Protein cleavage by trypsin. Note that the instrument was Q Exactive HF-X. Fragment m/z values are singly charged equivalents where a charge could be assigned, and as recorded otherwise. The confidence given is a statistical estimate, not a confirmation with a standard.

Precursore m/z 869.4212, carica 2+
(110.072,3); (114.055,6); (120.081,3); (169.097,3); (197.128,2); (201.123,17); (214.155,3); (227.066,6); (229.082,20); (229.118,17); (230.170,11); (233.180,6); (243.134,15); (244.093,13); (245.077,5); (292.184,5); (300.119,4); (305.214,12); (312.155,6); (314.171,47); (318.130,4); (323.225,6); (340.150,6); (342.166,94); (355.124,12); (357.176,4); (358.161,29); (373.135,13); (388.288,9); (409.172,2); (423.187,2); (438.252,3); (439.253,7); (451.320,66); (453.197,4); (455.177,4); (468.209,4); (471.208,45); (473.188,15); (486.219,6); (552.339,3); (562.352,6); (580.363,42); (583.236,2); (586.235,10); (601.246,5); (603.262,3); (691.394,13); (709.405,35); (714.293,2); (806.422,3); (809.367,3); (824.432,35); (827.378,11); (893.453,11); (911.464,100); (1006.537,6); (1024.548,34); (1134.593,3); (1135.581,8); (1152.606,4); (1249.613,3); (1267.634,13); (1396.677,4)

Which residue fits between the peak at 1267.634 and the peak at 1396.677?
Taking the difference yields 129.043, in agreement with glutamate (E), residue mass 129.043.

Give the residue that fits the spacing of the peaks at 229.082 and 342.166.
Peak-to-peak difference 113.084; matches leucine or isoleucine (L/I), residue mass 113.084.

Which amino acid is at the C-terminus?
Lysine, symbol K.

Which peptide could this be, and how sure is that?
(ac)-ADLEDQLSDEEK(tmtpro) (very strong)

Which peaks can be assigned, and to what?
b1 114.055
LS internal 201.123
ED-H2O internal 227.066
b2 229.082
DL internal 229.118
LE internal 243.134
DQ internal 244.093
ED internal 245.077
cleaved tag 305.214
a3 314.171
DLE-H2O internal 340.150
b3 342.166
EDQ-H2O internal 355.124
DQL internal 357.176
DLE internal 358.161
EDQ internal 373.135
y1 451.320
b4-H2O 453.197
b4 471.208
DLED internal 473.188
LEDQ internal 486.219
y2-H2O 562.352
y2 580.363
b5 586.235
y3-H2O 691.394
y3 709.405
b6 714.293
y4-H2O 806.422
b7-H2O 809.367
y4 824.432
b7 827.378
y5-H2O 893.453
y5 911.464
y6-H2O 1006.537
y6 1024.548
y7-H2O 1134.593
y7-NH3 1135.581
y7 1152.606
y8-H2O 1249.613
y8 1267.634
y9 1396.677

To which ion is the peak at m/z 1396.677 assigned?
What appears at m/z 1396.677 is y9, namely the last 9 residues (EDQLSDEEK), charge 1+.

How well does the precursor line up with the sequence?
Theory gives m/z 869.4211; the error is then +0.1 ppm.